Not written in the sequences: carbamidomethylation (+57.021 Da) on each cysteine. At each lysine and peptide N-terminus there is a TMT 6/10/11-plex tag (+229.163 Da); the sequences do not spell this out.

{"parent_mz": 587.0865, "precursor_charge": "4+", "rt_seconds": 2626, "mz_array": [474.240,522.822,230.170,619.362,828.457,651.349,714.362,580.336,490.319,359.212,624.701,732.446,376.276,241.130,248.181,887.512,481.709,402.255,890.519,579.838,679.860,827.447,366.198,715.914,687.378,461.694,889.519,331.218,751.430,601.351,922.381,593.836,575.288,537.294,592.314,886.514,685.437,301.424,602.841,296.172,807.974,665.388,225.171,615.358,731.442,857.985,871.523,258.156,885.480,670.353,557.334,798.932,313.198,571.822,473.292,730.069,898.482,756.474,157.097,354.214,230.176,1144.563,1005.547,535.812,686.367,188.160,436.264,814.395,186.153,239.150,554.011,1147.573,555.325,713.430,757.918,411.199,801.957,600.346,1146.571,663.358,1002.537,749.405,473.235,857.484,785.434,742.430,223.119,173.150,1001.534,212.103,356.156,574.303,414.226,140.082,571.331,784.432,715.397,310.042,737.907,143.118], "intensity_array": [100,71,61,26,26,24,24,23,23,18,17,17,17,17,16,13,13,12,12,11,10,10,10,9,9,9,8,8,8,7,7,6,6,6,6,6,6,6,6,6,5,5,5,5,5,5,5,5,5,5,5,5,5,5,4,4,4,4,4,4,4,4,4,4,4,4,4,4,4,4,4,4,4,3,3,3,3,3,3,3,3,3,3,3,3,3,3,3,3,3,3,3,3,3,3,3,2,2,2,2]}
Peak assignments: b(2) = 474.240; y(7) 2+ = 522.822; tag ion = 230.170; y(3) = 619.362; b(10) 2+ = 651.349; b(4)-NH3 = 714.362; y(8) 2+ = 580.336; y(2) = 490.319; b(1) = 359.212; y(15) 3+ = 624.701; y(4) = 732.446; y(1) = 376.276; b(11) 2+ = 679.860; b(5)-NH3 = 827.447; b(4) 2+ = 366.198; y(11) 2+ = 715.914; a(1) = 331.218; y(12) 2+ = 751.430; y(3)-H2O = 601.351; b(9) 2+ = 593.836; b(3) = 575.288; b(8) 2+ = 537.294; y(13) 2+ = 807.974; y(10) 2+ = 665.388; y(5)-NH3 = 871.523; internal TR = 258.156; b(13)-NH3 2+ = 798.932; internal GVR = 313.198; y(8)-NH3 2+ = 571.822; y(2)-NH3 = 473.292; b(6)-NH3 = 898.482; internal GV = 157.097; y(5)-NH3 2+ = 436.264; y(12)-H2O 2+ = 742.430; b(5)-NH3 2+ = 414.226; y(8)-H2O 2+ = 571.331
Peptide candidates:
* EDTRLATGLDGVRIENK (prob. 99%)
Error: +2.2 ppm
Explained intensity: 62%
Backbone bonds with an ion: 15 of 16
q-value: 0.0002
Species: Mus musculus
Precursor neutral mass: 2344.317 Da

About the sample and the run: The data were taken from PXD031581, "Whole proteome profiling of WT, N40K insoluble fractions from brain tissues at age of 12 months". Sample organism: Mus musculus. Experimental condition: run type: fraction series; material: hippocampus; time: 12 months of age; extract: RIPA-insoluble fraction (8 M urea, 2% SDS); tmt mix: wild type and N40K transgenic; fraction: 36. Peptides were produced with trypsin as the protease. Measured on Q Exactive HF (HCD).